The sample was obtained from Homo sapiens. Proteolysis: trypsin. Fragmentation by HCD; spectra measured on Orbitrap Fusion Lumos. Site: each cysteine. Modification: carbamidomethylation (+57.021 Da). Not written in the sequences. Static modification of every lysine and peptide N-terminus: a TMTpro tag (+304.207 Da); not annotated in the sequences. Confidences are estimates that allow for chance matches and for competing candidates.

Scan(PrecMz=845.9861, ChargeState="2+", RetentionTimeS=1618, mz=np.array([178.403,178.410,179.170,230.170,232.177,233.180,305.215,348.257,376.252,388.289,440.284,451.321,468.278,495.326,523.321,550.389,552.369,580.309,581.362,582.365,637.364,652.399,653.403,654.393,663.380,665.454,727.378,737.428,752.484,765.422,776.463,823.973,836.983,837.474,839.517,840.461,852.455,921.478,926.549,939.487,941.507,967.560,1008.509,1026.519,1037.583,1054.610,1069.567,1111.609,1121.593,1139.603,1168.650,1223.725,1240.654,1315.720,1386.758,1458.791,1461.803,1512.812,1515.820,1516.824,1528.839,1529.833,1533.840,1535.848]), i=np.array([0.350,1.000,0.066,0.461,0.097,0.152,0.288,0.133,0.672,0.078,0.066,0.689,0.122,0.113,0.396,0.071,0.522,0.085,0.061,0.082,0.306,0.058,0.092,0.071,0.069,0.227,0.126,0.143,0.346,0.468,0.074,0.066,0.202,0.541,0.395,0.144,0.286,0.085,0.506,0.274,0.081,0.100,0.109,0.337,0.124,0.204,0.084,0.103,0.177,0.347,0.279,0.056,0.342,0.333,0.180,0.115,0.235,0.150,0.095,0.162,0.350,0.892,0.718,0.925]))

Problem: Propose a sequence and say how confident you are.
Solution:
- AFNQSSSLTK, 0.99

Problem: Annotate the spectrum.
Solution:
451.321: y1
552.369: y2
665.454: y3
752.484: y4
839.517: y5
926.549: y6
1054.610: y7
1168.650: y8
1315.720: y9
376.252: b1
523.321: b2
637.364: b3
765.422: b4
852.455: b5
939.487: b6
1026.519: b7
1139.603: b8
1240.654: b9
1037.583: y7-NH3
921.478: b6-H2O
1008.509: b7-H2O
1121.593: b8-H2O
348.257: a1
495.326: a2
737.428: a4
1111.609: a8
836.983: prec-H2O(2+)
837.474: prec-NH3(2+)
305.215: tag ion

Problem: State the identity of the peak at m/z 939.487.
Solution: For m/z 939.487, the assignment is b6: the first 6 residues (AFNQSS), charge 1+.

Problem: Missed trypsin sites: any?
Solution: None.